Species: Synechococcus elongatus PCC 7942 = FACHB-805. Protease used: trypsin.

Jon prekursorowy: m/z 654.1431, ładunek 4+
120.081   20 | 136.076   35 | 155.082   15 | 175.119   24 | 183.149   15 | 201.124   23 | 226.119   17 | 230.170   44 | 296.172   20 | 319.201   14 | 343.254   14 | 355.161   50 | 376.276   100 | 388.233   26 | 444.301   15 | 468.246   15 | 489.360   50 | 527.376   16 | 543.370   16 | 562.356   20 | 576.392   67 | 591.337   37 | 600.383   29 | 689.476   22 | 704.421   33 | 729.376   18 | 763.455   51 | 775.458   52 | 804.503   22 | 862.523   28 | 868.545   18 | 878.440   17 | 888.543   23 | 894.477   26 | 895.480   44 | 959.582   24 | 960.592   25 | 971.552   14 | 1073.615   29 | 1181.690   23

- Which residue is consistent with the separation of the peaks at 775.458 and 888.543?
  Here the gap is 113.085, a match for leucine or isoleucine (L/I) with its residue mass of 113.084.

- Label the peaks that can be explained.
  y1 +K[+229.1629] (376.28), y2 +L (489.36), y3 +S (576.39), y4 +L (689.48), y5 +D (804.50), y7 +GV (960.59), b2 +[+229.1629]-TL (444.30), b3 +M[+15.9949] (591.34), b4 +L (704.42), b5 +A (775.46), b6 +L (888.54), b7 +A (959.58), b8 +N (1073.62), internal PG (155.08), internal LS (201.12), internal PGA (226.12), internal PGAE (355.16), internal PGAEI (468.25), intact tag (230.17)

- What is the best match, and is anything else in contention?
  [+229.1629]-TLM[+15.9949]LALANPGAEIIGVDLSLK[+229.1629]
Posterior probability: 0.99
Looks chimeric with: [+229.1629]-LVTYGVVSGDITPIEEIGIVGVR (4+), giving y1 (175.12), b3 (543.37), y6 (600.38), b5 (763.46), b6 (862.52), y9 (971.55), y11 (1181.69)